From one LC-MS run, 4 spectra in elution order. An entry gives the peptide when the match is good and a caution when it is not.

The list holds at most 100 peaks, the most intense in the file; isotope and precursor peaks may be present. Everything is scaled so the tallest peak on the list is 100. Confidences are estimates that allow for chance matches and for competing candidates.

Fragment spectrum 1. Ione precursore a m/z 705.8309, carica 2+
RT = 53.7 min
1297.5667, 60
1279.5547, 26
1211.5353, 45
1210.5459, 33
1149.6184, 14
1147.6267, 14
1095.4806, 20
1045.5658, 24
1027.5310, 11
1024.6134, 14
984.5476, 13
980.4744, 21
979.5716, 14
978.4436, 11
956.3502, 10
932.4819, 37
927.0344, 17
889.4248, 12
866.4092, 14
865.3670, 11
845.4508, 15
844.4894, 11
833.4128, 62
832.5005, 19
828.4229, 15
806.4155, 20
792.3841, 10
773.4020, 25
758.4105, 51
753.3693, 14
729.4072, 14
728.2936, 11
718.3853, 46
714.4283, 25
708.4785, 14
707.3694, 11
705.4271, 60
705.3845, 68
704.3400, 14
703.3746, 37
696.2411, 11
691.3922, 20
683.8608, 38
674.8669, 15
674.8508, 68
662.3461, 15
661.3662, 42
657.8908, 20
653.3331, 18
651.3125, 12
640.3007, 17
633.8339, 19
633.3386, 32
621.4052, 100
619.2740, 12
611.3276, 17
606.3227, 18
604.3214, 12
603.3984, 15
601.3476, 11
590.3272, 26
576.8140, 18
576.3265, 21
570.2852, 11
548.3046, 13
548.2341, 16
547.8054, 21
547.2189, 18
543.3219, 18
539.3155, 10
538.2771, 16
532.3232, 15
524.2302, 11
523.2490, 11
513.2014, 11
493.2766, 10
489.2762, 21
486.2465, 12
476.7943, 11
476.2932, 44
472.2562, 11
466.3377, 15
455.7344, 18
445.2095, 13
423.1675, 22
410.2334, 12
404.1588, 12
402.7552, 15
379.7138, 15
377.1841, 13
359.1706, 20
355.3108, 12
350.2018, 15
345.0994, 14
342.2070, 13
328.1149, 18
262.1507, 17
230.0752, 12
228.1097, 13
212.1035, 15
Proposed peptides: {"ISDDFDGELFPR": "confident, 99%"}
Mods: none
Formula: C63H91N15O22
Intensity explained: 15%
Cleavages seen: 7 of 11
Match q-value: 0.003
Fragment annotation:
* 532.3232 = y4
* 661.3662 = y5
* 718.3853 = y6
* 833.4128 = y7
* 980.4744 = y8
* 1210.5459 = y10
* 1279.5547 = y11-H2O
* 1297.5667 = y11

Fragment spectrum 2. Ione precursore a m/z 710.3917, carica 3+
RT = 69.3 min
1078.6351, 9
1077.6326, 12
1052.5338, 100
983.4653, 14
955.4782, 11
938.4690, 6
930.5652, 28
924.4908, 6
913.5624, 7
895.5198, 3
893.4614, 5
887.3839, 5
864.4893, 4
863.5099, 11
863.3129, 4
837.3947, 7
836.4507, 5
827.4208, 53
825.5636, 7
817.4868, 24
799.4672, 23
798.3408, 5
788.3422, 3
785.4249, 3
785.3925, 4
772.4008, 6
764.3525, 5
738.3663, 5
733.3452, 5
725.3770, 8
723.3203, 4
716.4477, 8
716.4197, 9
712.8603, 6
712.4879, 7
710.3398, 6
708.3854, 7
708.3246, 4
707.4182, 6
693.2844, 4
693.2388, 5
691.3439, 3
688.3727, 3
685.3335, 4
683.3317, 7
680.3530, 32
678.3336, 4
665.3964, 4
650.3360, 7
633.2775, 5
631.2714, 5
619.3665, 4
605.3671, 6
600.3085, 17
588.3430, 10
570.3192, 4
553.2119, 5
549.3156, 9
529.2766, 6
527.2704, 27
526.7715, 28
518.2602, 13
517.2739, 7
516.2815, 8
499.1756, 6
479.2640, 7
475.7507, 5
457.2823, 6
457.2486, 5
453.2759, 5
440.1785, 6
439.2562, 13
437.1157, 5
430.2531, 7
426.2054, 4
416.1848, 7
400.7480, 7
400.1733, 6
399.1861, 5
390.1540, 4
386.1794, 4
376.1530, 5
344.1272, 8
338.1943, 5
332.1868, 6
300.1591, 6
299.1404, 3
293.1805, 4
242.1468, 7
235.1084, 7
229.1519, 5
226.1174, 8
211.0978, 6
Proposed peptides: {"TLKPYLTLFPQFMFNLR": "confident, 99%"}
Mods: none
Formula: C104H157N23O23S
Intensity explained: 49%
Cleavages seen: 7 of 16
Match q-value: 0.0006
Fragment annotation:
* 226.1174 = int(PQ)
* 518.2602 = y8-NH3^2
* 526.7715 = y8^2
* 527.2704 = y8^2 M+1
* 549.3156 = y4
* 588.3430 = int(PYLTL)
* 600.3085 = y9^2
* 680.3530 = y5
* 799.4672 = b7-H2O
* 817.4868 = b7
* 827.4208 = y6
* 836.4507 = y13-H2O^2
* 930.5652 = b8
* 955.4782 = y7
* 1052.5338 = y8
* 1077.6326 = b9
* 1078.6351 = b9 M+1

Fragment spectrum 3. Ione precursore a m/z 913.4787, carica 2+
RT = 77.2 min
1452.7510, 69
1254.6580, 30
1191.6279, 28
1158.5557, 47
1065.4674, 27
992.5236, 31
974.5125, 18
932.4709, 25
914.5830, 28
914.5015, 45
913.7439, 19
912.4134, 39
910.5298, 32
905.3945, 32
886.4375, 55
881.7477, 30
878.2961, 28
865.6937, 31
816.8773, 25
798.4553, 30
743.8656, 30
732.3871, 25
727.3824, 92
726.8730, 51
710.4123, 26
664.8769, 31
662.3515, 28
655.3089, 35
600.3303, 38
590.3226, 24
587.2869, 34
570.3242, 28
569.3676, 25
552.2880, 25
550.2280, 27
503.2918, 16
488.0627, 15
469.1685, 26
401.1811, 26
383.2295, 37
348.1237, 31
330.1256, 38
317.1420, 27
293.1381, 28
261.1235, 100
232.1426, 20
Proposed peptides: {"[+26.0157]-AYLPVVESFGFSSQLR": "tentative, 40%"}
Fragment annotation:
* 261.1235 = b2
* 503.2918 = y4
* 570.3242 = b5
* 590.3226 = y5
* 726.8730 = y13^2
* 798.4553 = b7
* 1452.7510 = y13

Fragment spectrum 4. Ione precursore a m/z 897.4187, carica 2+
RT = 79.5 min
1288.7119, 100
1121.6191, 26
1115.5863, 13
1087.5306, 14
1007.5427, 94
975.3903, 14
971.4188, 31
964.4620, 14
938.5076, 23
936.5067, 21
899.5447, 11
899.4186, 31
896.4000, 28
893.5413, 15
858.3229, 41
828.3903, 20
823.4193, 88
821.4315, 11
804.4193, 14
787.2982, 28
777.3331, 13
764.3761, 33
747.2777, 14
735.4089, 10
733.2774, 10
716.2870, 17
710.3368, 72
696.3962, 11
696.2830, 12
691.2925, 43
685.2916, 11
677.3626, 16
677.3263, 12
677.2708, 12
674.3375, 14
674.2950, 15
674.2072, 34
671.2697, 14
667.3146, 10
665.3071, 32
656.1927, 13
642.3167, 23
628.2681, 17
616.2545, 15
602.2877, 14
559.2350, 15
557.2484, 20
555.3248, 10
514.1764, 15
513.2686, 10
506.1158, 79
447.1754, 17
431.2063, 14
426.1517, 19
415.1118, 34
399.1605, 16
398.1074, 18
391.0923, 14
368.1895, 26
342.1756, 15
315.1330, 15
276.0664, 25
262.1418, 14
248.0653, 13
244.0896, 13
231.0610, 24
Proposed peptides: {"N[+0.9840]DC[+57.0215]DPALALLGDYIDK": "confident, 99%"}
Mods: deamidation on N1 and carbamidomethylation on C3
Formula: C77H120N18O29S
Intensity explained: 44%
Cleavages seen: 9 of 15
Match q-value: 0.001
Protein: 26S proteasome non-ATPase regulatory subunit 2 homolog A (RPN1A, Q9SIV2)
Protein positions: 462-477
Organism: Arabidopsis thaliana
Fragment annotation:
* 231.0610 = b2
* 262.1418 = y2
* 276.0664 = int(DC[+57.0215])
* 391.0923 = b3
* 506.1158 = b4
* 656.1927 = b6-H2O
* 674.2072 = b6
* 710.3368 = y6
* 787.2982 = b7
* 823.4193 = y7
* 858.3229 = b8
* 936.5067 = y8
* 971.4188 = b9
* 1007.5427 = y9
* 1288.7119 = y12

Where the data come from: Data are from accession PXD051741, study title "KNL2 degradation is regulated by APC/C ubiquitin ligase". Organism of origin: Arabidopsis thaliana. Sample conditions: extract: IgG bead affinity purification, in-gel tryptic digest. Protein digestion was performed with trypsin. Instrument for these spectra: maXis.